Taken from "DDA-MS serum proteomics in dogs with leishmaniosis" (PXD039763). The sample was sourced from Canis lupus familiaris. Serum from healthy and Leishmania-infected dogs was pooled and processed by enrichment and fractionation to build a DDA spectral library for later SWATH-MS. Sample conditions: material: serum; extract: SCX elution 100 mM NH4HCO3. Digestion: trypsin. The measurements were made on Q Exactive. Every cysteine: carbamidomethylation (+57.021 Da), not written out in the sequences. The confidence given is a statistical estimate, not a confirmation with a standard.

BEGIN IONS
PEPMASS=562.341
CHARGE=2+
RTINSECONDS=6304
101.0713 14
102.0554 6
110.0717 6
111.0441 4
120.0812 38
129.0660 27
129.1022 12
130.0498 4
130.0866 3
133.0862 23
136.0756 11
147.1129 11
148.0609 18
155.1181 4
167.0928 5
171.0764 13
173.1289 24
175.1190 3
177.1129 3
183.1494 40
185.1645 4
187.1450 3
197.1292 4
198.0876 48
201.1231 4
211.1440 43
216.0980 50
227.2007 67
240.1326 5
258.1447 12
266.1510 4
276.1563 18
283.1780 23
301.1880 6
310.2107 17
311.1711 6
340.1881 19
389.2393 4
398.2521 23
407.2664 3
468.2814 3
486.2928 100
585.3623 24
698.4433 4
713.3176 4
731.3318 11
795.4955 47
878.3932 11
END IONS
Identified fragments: y1 (147.11) | y2 (276.16) | y3 (389.24) | y4 (486.29) | y5 (585.36) | y6 (698.44) | y7 (795.50) | y7²⁺ (398.25) | b2 (129.07) | b3 (216.10) | y1-H2O (129.10) | y1-NH3 (130.09) | y2-H2O (258.14) | y4-H2O (468.28) | b3-H2O (198.09) | b4-H2O (311.17) | a2 (101.07) | internal SL-CO (173.13) | internal LP-CO (183.15) | internal VP (197.13) | internal SL (201.12) | internal LP (211.14) | internal PIV (310.21) | internal PLE (340.19) | internal PIVP (407.27) | imm E (102.06)
Top candidate: GASLPIVPLEK
Certainty: secure, 99%
Bond coverage: 9 of 10